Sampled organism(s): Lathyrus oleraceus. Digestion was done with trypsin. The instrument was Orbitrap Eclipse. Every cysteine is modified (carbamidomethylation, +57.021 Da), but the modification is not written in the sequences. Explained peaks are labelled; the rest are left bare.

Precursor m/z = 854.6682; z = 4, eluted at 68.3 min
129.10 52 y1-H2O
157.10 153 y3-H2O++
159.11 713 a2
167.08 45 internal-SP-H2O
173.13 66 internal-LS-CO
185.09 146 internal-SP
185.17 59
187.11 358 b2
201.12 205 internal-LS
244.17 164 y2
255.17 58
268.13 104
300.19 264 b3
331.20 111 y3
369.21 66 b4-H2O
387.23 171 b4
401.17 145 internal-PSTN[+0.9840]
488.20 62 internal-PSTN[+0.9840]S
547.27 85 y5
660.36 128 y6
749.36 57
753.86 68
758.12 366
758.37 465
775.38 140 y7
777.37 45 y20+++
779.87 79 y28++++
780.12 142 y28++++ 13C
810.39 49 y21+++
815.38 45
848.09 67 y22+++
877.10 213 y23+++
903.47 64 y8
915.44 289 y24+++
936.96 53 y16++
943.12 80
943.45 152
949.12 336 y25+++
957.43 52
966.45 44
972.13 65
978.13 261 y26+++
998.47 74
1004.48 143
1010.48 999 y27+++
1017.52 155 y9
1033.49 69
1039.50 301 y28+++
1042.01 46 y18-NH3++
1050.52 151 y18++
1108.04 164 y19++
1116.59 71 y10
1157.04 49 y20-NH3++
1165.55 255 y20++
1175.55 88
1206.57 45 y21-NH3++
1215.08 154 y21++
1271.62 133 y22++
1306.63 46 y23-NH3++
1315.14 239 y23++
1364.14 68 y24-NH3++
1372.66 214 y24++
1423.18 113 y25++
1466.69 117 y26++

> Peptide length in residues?
Its length is 31 residues.

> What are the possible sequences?
1. SVLSPSTN[+0.9840]SLVDDQVRNENNEVNKDISESPK (98%)